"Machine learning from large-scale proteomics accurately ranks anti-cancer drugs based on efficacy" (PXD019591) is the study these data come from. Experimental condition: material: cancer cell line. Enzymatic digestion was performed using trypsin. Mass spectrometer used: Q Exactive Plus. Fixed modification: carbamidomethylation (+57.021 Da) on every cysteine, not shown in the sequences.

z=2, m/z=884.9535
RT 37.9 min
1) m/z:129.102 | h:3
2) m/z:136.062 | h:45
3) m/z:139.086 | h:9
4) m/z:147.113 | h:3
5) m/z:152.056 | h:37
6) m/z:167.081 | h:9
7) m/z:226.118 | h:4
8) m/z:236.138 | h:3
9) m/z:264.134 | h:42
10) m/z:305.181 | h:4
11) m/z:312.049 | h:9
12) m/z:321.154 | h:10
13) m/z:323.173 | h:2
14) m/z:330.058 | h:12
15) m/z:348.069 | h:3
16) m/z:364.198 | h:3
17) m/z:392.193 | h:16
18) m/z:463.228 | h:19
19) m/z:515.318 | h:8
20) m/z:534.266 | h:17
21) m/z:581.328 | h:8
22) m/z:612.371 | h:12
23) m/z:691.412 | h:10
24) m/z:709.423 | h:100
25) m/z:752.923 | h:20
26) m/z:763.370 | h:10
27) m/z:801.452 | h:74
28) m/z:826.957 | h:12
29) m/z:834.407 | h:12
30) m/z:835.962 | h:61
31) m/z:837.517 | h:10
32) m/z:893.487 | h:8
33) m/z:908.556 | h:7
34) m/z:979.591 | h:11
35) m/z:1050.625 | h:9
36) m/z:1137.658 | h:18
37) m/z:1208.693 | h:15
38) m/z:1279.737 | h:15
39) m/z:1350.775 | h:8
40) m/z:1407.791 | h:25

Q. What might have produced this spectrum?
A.
  S(+79.97)PPGAAASAAAKPPPLSAK (0.99)

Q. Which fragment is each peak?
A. y1+ 147.113, y3+ 305.181, y5+ 515.318, y6+ 612.371, y7+ 709.423, y8+ 837.517, y9+ 908.556, y10+ 979.591, y11+ 1050.625, y12+ 1137.658, y13+ 1208.693, y14+ 1279.737, y15+ 1350.775, y16+ 1407.791, y17++ 752.923, y18++ 801.452, y1-H2O+ 129.102, y7-H2O+ 691.412, b2-H3PO4+ 167.081, b3-H3PO4+ 264.134, b4-H3PO4+ 321.154, b5-H3PO4+ 392.193, b6-H3PO4+ 463.228, b7-H3PO4+ 534.266, b10-H3PO4+ 763.370, b11-H3PO4+ 834.407, precursor-H3PO4++ 835.962, internal-PGA 226.118, internal-PPGA 323.173

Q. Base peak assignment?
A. At m/z 709.423: y7+, corresponding to the last 7 residues (PPPLSAK), charge 1+.

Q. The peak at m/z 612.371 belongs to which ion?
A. Peak at m/z 612.371, assigned y6+: the last 6 residues (PPLSAK), charge 1+.

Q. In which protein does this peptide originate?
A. Interferon regulatory factor 2-binding protein 2 (IRF2BP2, Q7Z5L9), residues 71 to 89.

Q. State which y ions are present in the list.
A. y1, y3, y5, y6, y7, y8, y9, y10, y11, y12, y13, y14, y15, y16, y17 and y18.